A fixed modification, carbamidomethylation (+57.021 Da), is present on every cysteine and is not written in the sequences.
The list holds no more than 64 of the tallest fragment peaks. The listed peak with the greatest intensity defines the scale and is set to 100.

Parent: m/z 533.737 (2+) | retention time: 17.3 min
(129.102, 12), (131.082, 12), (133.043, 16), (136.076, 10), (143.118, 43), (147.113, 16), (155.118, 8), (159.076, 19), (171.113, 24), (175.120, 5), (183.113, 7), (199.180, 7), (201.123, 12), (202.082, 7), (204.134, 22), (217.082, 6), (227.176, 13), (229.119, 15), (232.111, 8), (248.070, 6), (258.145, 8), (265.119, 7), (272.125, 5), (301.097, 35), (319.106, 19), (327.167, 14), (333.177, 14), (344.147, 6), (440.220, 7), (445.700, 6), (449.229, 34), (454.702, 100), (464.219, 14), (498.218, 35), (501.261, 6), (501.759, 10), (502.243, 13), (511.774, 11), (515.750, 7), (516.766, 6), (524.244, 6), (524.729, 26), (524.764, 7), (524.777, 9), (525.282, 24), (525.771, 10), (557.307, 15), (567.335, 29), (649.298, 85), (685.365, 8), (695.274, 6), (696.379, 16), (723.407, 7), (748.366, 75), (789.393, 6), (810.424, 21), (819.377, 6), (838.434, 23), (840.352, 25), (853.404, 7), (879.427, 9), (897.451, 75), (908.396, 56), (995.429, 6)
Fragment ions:
129.102  y1-H2O+
131.082  a2+
133.043  immonium C(cam)
147.113  y1+
159.076  b2+
204.134  y2+
248.070  internal-SC
301.097  b3-H2O+
319.106  b3+
333.177  y3+
445.700  y8-H2O++
454.702  y8++
464.219  y4+
498.218  y9++
524.729  precursor-H2O++
649.298  y6+
748.366  y7+
908.396  y8+
995.429  y9+
Suggested sequence: ASCVNAMEGK
Match probability: 0.99
Modifications: only the fixed ones | Calculated mass: 1065.4583 Da | Intensity explained: 48% | Bond coverage: 8 of 9 | Measured neutral mass: 1065.459 Da

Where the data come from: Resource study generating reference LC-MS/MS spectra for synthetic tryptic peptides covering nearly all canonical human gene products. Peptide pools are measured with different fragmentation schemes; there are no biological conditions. Sample conditions: run type: standard. Fragmentation technique: HCD. These are synthetic peptides, not a digest.